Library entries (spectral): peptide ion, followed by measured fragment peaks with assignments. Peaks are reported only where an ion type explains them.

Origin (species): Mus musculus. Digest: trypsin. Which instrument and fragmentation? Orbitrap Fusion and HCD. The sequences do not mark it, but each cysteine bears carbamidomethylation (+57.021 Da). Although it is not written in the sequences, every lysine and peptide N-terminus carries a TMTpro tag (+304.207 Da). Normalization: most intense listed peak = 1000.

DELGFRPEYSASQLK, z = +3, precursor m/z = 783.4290
451.322 1000 y1
965.024 444 y14^2
892.946 396 b13^2
420.243 304 b1
305.216 302 intact tag
900.504 281 y13^2
511.785 254 b6^2
564.407 236 y2
624.833 227 b8^2
828.917 209 b12^2
120.081 201 imm(F)
1005.541 198 b6-NH3
1326.719 174 y9
777.755 152 p-NH3^3
549.286 145 b2
949.486 138 b14^2
136.076 127 imm(Y)
719.394 119 b4
662.366 116 b3
1231.636 105 b8-NH3
956.016 97 y14-H2O^2
779.495 90 y4
Probability: 99%

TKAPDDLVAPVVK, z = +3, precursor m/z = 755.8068
451.324 1000 y1
618.863 612 b6^2
746.515 561 y4
760.459 400 b9^2
675.405 397 b7^2
724.940 353 b8^2
550.393 333 y2
817.552 292 y5
305.217 146 intact tag
455.306 111 b3^2
561.349 103 b5^2
1029.707 89 y7
1519.904 84 b9
Probability: 99%

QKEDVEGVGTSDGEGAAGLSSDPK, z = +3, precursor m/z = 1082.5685
548.375 1000 y2
555.328 267 b4^2
747.429 219 b8^2
1084.554 218 b16^2
1007.574 141 y7
927.489 139 b12^2
775.942 138 b9^2
451.321 133 y1
697.894 133 b7^2
1049.037 130 b15^2
837.465 117 y5
663.404 112 y3
1020.528 99 b14^2
750.435 95 y4
1120.073 90 b17^2
1337.763 79 b6
669.382 74 b6^2
1206.674 65 y10
305.215 65 intact tag
1076.576 64 p-H2O^3
826.469 64 b10^2
1078.614 59 y8
Probability: 99%

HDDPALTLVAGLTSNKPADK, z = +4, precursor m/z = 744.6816
518.775 1000 b7-H2O^2
420.713 397 b5^2
336.668 259 b3^2
672.329 247 b3
734.439 241 y4
385.195 211 b4^2
527.780 196 b7^2
819.989 177 y10^2
451.322 175 y1
477.256 168 b6^2
684.413 117 y7^2
575.317 115 b8-H2O^2
905.542 105 y12^2+i
584.322 98 b8^2
855.510 92 y11^2
840.419 79 b5
305.215 78 intact tag
583.876 59 y5^2
905.045 55 y12^2
633.856 52 b9^2
640.898 49 y6^2
791.477 42 y9^2
566.348 35 y2
953.502 35 b6
213.087 31 internal DP
327.664 27 b3-H2O^2
169.097 26 internal PA
1054.554 26 b7
411.709 25 b5-H2O^2
442.272 24 b1
557.302 24 b2
846.997 23 y11-NH3^2
110.072 23 imm(H)
Probability: 99%

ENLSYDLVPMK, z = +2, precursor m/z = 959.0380
679.416 1000 y3
1026.509 469 b6
1139.594 369 b7
1238.662 359 b8
451.322 240 y1
434.259 161 b1
548.302 159 b2
661.390 122 b3
748.417 104 b4
778.485 99 y4
305.215 77 intact tag
891.569 73 y5
1111.596 70 a7
950.036 55 p-H2O^2
582.363 55 y2
366.131 52 internal SYD
633.392 46 a3
911.484 40 b5
730.412 40 b4-H2O
136.076 32 imm(Y)
Probability: 99%

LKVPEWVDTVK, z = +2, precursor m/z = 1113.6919
850.608 1000 b2
451.324 821 y1
949.680 539 b3
1278.711 482 y8+i
651.439 458 y3
1277.711 340 y8
305.216 329 intact tag
766.473 273 y4
418.303 272 b1
921.680 236 a3
550.395 155 y2
Probability: 99%